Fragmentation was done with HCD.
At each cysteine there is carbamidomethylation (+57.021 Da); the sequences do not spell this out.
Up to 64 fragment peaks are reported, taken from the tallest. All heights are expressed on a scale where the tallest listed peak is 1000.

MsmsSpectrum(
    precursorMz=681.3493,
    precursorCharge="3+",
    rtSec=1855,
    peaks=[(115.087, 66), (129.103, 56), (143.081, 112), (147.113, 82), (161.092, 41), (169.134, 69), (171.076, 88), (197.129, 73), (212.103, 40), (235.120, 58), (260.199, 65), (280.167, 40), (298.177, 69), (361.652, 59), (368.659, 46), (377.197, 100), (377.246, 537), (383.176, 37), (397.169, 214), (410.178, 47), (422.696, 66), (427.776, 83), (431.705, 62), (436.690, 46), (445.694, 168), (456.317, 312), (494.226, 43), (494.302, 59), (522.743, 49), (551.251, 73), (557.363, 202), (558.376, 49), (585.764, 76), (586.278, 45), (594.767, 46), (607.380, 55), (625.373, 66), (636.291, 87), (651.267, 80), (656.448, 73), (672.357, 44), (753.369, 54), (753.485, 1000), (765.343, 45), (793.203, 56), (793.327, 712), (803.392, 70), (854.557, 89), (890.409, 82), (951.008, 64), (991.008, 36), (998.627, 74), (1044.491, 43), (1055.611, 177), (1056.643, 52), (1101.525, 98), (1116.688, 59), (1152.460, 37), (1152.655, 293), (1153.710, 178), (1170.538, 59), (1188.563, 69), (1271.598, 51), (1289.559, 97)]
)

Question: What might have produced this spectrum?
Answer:
  AAPHPM(ox)DGPPGGSTPVTPVIK	almost certain

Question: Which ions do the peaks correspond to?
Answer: a2 (115.087); y1-H2O (129.103); b2 (143.081); y1 (147.113); PV-CO internal (169.134); PV internal (197.129); PGG internal (212.103); PH internal (235.120); y2 (260.199); TPV-H2O internal (280.167); TPV internal (298.177); b7^2 (368.659); b4 (377.197); y7^2 (377.246); b8^2 (397.169); y8^2 (427.776); b9-H2O^2 (436.690); b9^2 (445.694); y4 (456.317); b10^2 (494.226); b12^2 (551.251); y5 (557.363); b13-H2O^2 (585.764); b13^2 (594.767); PVTPVI internal (607.380); y13^2 (625.373); y7 (753.485); b8 (793.327); y11 (1055.611); y12 (1152.655); b14 (1289.559)

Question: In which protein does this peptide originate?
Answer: Arf-GAP with Rho-GAP domain, ANK repeat and PH domain-containing protein 1 (ARAP1, Q96P48), residues 310 to 330.